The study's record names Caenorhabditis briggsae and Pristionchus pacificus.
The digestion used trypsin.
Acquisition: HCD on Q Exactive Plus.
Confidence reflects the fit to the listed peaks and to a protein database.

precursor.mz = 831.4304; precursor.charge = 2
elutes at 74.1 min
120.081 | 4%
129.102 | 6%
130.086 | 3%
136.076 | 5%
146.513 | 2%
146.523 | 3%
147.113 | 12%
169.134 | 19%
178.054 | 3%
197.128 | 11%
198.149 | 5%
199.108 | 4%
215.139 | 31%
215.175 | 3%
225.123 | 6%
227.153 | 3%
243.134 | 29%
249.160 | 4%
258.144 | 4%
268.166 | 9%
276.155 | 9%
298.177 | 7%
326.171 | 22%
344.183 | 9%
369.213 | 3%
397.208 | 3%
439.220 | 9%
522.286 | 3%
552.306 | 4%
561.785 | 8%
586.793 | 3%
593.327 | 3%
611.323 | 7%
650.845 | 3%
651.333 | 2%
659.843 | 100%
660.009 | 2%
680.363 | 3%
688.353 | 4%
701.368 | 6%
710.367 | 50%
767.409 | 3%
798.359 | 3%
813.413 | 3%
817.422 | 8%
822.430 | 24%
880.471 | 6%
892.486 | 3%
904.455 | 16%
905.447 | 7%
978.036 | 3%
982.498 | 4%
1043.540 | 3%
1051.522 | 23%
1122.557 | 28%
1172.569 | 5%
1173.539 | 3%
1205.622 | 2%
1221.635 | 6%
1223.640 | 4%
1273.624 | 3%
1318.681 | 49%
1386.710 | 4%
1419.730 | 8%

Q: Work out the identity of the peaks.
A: 147.113 y1 +K, 276.155 y2 +E, 439.220 y3 +Y, 552.306 y4 +L, 680.363 y5 +Q, 817.422 y6 +H, 904.455 y7 +S, 1051.522 y8 +F, 1122.557 y9 +A, 561.785 y9²⁺, 1221.635 y10 +V, 611.323 y10²⁺, 1318.681 y11 +P, 659.843 y11²⁺, 1419.730 y12 +T, 710.367 y12²⁺, 243.134 b2 +EI, 344.183 b3 +T, 982.498 b9, 1223.640 b11 +QL, 1386.710 b12 +Y, 129.102 y1-H2O, 130.086 y1-NH3, 258.144 y2-H2O, 650.845 y11-H2O²⁺, 651.333 y11-NH3²⁺, 701.368 y12-H2O²⁺, 225.123 b2-H2O, 326.171 b3-H2O, 593.327 b6-H2O, 1205.622 b11-H2O, 215.139 a2, 822.430 precursor-H2O²⁺, 169.134 internal-PV-CO, 197.128 internal-PV, 199.108 internal-TP, 268.166 internal-PVA, 298.177 internal-TPV, 369.213 internal-TPVA, 120.081 imm. F, 136.076 imm. Y

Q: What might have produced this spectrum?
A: EITPVAFSHQLYEK (very strong)

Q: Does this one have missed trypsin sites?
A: No site was missed.

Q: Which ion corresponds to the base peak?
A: m/z 659.843 is due to y11²⁺, that is, the last 11 residues (PVAFSHQLYEK), charge 2+.

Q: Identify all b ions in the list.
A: b2, b3, b9, b11 and b12.

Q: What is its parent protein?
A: Acetyl-CoA carboxylase (WBGene00095227, A0A2A6CU41, Pristionchus pacificus), residues 1458 to 1471.